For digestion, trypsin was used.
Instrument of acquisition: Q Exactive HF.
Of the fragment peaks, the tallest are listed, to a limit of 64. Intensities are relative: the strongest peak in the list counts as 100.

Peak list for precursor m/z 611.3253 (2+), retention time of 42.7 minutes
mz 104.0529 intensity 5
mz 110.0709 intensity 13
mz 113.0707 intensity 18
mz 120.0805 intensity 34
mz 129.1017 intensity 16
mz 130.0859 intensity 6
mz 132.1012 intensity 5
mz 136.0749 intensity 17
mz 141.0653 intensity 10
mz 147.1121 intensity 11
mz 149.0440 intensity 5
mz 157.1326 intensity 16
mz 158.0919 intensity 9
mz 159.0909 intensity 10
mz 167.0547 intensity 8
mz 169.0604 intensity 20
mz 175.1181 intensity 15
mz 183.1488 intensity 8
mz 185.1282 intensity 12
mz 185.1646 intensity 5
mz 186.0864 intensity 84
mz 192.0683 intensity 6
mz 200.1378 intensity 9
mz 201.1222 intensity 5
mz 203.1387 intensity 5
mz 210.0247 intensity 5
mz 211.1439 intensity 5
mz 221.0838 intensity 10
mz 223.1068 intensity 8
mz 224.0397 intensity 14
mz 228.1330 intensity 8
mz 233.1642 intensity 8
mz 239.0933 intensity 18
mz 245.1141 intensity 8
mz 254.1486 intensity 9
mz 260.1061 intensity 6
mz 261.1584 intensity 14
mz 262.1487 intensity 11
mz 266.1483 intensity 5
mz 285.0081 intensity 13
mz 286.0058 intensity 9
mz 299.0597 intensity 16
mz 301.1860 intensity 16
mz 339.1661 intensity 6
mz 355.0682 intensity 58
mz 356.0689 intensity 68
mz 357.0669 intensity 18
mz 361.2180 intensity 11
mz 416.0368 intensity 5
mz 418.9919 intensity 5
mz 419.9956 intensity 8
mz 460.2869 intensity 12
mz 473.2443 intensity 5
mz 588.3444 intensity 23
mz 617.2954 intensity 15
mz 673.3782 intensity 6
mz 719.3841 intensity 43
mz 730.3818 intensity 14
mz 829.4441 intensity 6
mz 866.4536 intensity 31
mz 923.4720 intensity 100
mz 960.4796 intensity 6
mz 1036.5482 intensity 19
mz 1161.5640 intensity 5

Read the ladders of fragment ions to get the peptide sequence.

The precursor has m/z 611.3253 and charge 2+, which gives a neutral mass of 1220.636 Da.

y ladder (C-terminus first), start = water + proton (19.018):
y1 175.1181: +156.1003 = R
y2 262.1487: +87.0306 = S
y3 361.2180: +99.0693 = V
y4 460.2869: +99.0689 = V
y5 588.3444: +128.0575 = Q
y6 719.3841: +131.0397 = M
y7 866.4536: +147.0695 = F
y8 923.4720: +57.0184 = G
y9 1036.5482: +113.0762 = L/I
From the final y ion to the full peptide (MH+): 185.10 = possibly A + N, or G + Q

These singly charged ions give only part of the sequence: [185.10 Da]LGFMQVVSR. Any L could be I.

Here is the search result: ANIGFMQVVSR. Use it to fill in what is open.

185.10: AN, 185.080 by calculation
Its calculated mass is 1220.634 Da, and the precursor gives 1220.636.

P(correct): 0.99
Marked peaks:
* 104.0529 = M immonium
* 120.0805 = F immonium
* 158.0919 = a2
* 169.0604 = b2-NH3
* 175.1181 = y1
* 186.0864 = b2
* 200.1378 = internal NI-CO
* 228.1330 = internal NI
* 260.1061 = internal MQ
* 262.1487 = y2
* 339.1661 = b4-NH3
* 361.2180 = y3
* 460.2869 = y4
* 588.3444 = y5
* 719.3841 = y6
* 866.4536 = y7
* 923.4720 = y8
* 1036.5482 = y9